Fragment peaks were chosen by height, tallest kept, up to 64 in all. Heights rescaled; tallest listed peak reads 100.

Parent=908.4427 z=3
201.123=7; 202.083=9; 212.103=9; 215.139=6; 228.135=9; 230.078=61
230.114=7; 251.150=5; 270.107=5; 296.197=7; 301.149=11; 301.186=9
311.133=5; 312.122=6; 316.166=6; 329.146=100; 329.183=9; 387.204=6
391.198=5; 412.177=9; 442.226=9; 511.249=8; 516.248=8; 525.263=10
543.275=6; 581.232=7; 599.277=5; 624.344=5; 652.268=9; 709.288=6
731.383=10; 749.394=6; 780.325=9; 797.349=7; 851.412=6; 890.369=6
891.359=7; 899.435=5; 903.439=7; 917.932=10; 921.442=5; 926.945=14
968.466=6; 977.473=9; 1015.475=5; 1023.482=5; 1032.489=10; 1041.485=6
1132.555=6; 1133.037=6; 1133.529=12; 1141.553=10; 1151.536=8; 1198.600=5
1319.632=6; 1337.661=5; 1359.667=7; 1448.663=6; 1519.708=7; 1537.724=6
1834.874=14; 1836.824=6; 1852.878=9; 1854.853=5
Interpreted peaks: 749.394: y5, 921.442: y7, 1151.536: y9, 1537.724: y13, 1852.878: y16, 926.945: y16^2+, 977.473: y17^2+, 1041.485: y18^2+, 1141.553: y20^2+, 230.078: b2, 329.146: b3, 442.226: b4, 543.275: b5, 731.383: y5-H2O, 903.439: y7-H2O, 1032.489: y8-H2O, 1133.529: y9-H2O, 1319.632: y11-H2O, 1448.663: y12-H2O, 1519.708: y13-H2O, 1834.874: y16-H2O, 917.932: y16-H2O^2+, 968.466: y17-H2O^2+, 1132.555: y20-H2O^2+, 1133.037: y20-NH3^2+, 311.133: b3-H2O, 312.122: b3-NH3, 525.263: b5-H2O, 624.344: b6-H2O, 202.083: a2, 301.149: a3, 201.123: int TV, 212.103: int QT-H2O, 215.139: int IT, 228.135: int VQ, 230.114: int QT, 316.166: int PAF, 329.183: int TVQ, 387.204: int PAFA, 516.248: int PAFAE
Possible peptides:
#1 NDVITVQTPAFAESVTEGDVRW[+31.9898]EK, doubtful, 35%
Precursor neutral mass: 2722.306 Da

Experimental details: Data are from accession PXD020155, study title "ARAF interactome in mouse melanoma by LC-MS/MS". The sample is from Mus musculus. The study asks which proteins bind ARAF in NRAS-mutated mouse melanoma cells. Endogenous ARAF was immunoprecipitated from ARAF-only cells (BRAF and CRAF double knockout, 5 replicates) and from control cells with shRNA knockdown of ARAF (4 replicates). The immune complexes were compared by label-free quantitative LC-MS/MS. Sample conditions: strain: NRAS-mutated mouse melanoma cells; material: cultured melanoma cells; medium: HAM F-12 with 10% fetal bovine serum; extract: anti-ARAF immunoprecipitation, on-bead tryptic digest. Enzyme: trypsin. Fragmentation by HCD; spectra measured on Q Exactive HF-X.